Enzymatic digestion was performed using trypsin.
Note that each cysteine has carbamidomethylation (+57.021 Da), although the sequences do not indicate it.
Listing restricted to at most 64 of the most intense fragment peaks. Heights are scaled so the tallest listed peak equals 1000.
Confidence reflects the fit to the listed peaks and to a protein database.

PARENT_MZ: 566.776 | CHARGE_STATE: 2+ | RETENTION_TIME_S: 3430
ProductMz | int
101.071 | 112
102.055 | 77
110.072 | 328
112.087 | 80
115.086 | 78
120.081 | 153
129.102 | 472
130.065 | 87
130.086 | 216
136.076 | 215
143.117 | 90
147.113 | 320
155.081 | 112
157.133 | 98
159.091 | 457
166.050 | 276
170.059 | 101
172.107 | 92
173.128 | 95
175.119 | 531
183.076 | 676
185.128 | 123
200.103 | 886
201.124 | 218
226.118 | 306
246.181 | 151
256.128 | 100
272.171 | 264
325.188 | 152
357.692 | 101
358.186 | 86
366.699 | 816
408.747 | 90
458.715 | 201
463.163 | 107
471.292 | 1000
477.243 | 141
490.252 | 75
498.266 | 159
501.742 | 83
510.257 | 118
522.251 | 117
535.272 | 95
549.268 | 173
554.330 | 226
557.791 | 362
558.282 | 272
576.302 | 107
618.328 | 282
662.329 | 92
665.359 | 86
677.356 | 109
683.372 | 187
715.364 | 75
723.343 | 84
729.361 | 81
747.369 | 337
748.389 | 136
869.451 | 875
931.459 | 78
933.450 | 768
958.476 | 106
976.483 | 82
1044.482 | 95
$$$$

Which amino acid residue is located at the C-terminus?
Lysine, symbol K.

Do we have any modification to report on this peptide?
Affirmative: oxidation on M5.

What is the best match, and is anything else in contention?
AQWEM[Oxidation]PQVK 99%

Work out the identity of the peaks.
471.292	y4
200.103	b2
869.451	y7-CH4SO
933.450	y7
183.076	b2-NH3
129.102	y1-H2O
159.091	imm(W)
747.369	y6
147.113	y1
618.328	y5
554.330	y5-CH4SO
130.086	y1-NH3
458.715	y7-NH3++
683.372	y6-CH4SO
325.188	internal PQV
246.181	y2
522.251	y8-H2O++
101.071	imm(Q)
463.163	internal WEM[Oxidation]
1044.482	y8-NH3
172.107	a2
358.186	a3
729.361	y6-H2O
102.055	imm(E)